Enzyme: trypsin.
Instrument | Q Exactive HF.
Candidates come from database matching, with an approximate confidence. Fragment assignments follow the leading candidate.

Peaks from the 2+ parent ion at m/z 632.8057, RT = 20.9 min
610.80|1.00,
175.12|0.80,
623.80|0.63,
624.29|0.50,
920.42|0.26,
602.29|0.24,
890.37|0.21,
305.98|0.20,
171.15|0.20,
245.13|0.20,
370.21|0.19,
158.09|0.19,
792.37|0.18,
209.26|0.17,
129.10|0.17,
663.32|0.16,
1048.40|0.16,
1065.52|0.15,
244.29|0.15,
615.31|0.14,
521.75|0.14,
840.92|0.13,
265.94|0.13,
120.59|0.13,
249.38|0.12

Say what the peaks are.
175.12 [y1 +R], 663.32 [y5], 792.37 [y6 +E], 920.42 [y7 +Q], 602.29 [b5], 890.37 [b7 +C[Carbamidomethyl]Q], 158.09 [y1-NH3], 245.13 [y2-NH3], 623.80 [precursor-H2O²⁺], 624.29 [precursor-NH3²⁺]

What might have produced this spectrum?
TSRQEC[Carbamidomethyl]QLSR 99%

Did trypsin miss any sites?
1 missed, following R3.

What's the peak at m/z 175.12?
What appears at m/z 175.12 is y1, namely the last residue (R), charge 1+.

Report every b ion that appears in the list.
b5 and b7.

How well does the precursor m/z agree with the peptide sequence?
Against the calculated m/z of 632.8068, the error is -1.7 ppm.